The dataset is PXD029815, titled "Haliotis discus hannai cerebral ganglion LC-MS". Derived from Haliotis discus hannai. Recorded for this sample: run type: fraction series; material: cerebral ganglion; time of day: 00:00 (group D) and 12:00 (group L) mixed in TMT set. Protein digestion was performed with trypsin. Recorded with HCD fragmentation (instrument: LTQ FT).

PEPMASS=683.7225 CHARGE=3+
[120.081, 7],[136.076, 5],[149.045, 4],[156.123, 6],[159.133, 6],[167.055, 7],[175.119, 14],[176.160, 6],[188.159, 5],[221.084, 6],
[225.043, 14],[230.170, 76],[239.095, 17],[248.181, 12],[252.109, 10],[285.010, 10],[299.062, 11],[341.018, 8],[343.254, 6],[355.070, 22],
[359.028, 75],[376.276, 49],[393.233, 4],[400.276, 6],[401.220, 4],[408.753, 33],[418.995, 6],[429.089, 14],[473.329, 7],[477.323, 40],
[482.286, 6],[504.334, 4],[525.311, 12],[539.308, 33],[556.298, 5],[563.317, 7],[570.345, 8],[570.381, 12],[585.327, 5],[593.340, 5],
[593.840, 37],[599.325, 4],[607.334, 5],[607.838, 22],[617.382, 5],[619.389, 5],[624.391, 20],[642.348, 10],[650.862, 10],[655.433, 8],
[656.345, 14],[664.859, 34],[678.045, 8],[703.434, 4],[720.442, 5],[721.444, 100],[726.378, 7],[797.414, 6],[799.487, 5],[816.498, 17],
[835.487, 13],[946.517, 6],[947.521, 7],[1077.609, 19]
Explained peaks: 376.276 -> y1 +K(tmt) | 477.323 -> y2 +T | 624.391 -> y3 +F | 721.444 -> y4 +P | 835.487 -> y5 +N | 816.498 -> b3 +(tmt)-NK(tmt)D | 408.753 -> b3^2 | 482.286 -> b4^2 +F | 1077.609 -> b5 +N | 539.308 -> b5^2 | 607.838 -> b6^2 +H | 664.859 -> b7^2 +N | 703.434 -> y4-18 | 599.325 -> b6-17^2 | 656.345 -> b7-17^2 | 678.045 -> parent-17^3 | 252.109 -> internal NH | 120.081 -> immonium F | 230.170 -> cleaved tag
Putative peptide: (tmt)-NK(tmt)DFNHNPFTK(tmt) (prob. 99%)
Molecular formula: C85[13C]12H148N21[15N]3O24
Theoretical neutral mass: 2048.1412 Da
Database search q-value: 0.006
Protein match: Hemocyanin type 1 (A0A7R6RYX0)
Residues: 2349-2359
Precursor neutral mass: 2048.146 Da
Specificity: one end was not made by the enzyme